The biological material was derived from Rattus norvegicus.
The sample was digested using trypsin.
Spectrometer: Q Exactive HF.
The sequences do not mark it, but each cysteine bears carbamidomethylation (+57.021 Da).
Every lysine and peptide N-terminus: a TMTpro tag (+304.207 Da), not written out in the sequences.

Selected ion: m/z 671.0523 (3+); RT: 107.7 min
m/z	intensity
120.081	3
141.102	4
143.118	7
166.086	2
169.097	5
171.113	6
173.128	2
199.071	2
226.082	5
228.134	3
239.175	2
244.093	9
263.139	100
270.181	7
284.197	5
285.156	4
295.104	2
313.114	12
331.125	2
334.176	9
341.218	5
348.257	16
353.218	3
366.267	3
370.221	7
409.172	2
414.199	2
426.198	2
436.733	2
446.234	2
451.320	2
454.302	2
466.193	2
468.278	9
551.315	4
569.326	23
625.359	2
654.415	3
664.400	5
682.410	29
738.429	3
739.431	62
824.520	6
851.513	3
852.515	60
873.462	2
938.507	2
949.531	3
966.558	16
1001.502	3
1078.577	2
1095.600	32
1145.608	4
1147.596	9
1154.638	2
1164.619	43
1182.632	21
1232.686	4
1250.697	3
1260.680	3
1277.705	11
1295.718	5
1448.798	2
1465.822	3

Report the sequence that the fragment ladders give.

A neutral mass of 2010.135 Da follows from the precursor at m/z 671.0523 with charge 3+.

The y ladder begins at 19.018 (water plus a proton) and is read from the C-terminus:
y1 166.086: +147.068 = F
y2 263.139: +97.053 = P
y3 334.176: +71.037 = A
End of the y ladder to MH+: 1676.97 = a stretch of undetermined residues

b series (read from the N-terminus; start 1.007, a proton):
b1 468.278: +467.271 = Y with the terminal +304.21
b2 569.326: +101.048 = T
b3 682.410: +113.084 = L/I
b4 739.431: +57.021 = G
b5 852.515: +113.084 = L/I
b6 966.558: +114.043 = N
b7 1095.600: +129.042 = E
b8 1182.632: +87.032 = S
b9 1295.718: +113.086 = L/I
b11 1465.822: +170.104 = a mass that would fit A + V, or G + L/I

Joining the ladders at b 1465.822 and y 334.176: 212.15 = a mass that would fit L/I + V

Result: YTLGLNESL[170.104][212.15]APF, incomplete where a mass is shown. Each L may be isoleucine.

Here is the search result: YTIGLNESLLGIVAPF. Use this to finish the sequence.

LG accounts for the 170.104 gap (calc. 170.106).
IV accounts for the 212.15 gap (calc. 212.152).
Calculated mass 2010.136 Da; observed 2010.135 Da.

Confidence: 99%
Matched peaks:
immonium F	120.081
AP-CO internal	141.102
IG-CO internal	143.118
y1+	166.086
AP internal	169.097
IG internal	171.113
NE-H2O internal	226.082
LN internal	228.134
NE internal	244.093
y2+	263.139
GIV internal	270.181
IGL internal	284.197
GLN internal	285.156
NES-H2O internal	313.114
NES internal	331.125
y3+	334.176
GIVA internal	341.218
GLNE internal	414.199
b1+	468.278
b2-H2O+	551.315
b2+	569.326
a3+	654.415
b3-H2O+	664.400
b3+	682.410
b4+	739.431
a5+	824.520
b5+	852.515
b6-NH3+	949.531
b6+	966.558
b7-NH3+	1078.577
b7+	1095.600
a8+	1154.638
b8-H2O+	1164.619
b8+	1182.632
b9-H2O+	1277.705
b9+	1295.718
b11-NH3+	1448.798
b11+	1465.822